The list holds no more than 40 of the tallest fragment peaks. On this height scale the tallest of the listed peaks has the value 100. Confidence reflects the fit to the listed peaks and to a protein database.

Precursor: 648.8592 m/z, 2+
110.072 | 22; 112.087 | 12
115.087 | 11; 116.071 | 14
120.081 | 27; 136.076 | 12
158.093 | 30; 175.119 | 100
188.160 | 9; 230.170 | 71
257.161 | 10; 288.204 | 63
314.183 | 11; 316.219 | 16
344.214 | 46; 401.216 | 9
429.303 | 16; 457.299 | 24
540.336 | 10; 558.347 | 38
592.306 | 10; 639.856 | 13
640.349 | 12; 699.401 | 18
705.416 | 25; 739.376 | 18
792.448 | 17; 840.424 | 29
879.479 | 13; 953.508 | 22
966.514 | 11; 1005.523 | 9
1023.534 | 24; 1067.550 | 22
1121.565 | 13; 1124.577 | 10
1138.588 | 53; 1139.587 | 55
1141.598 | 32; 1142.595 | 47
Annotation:
112.087  imm. R-NH3
120.081  imm. F
158.093  y1-NH3
175.119  y1
230.170  whole tag
257.161  y2-NH3
314.183  y3-NH3
316.219  a1
344.214  b1
401.216  y4-NH3
429.303  a2
457.299  b2
540.336  b3-H2O
558.347  b3
592.306  y6
639.856  p-H2O 2+
640.349  p-NH3 2+
705.416  b4
739.376  y7
792.448  b5
840.424  y8
879.479  b6
953.508  y9
966.514  b7
1005.523  b8-H2O
1023.534  b8
Likeliest peptide: (tmt)-NLTFSSSGVR
Confidence in the match: 99%
Molecular formula: C53[13C]4H94N15[15N]O18; Monoisotopic mass: 1295.7037 Da; Precursor error: +0.1 ppm; Intensity explained: 62%; Protein: Protoporphyrinogen oxidase (Ppox, Q9U8D0); Observed mass: 1295.704 Da; Order not shown by the fragments: none

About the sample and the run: Sampled organism(s): Drosophila melanogaster. Experimental condition: extract: iPOND streptavidin pull-down of EdU-labelled nascent chromatin; multiplexed conditions: EdU pulse and thymidine chase replicates. Cleaved with trypsin. The fragments were produced by HCD.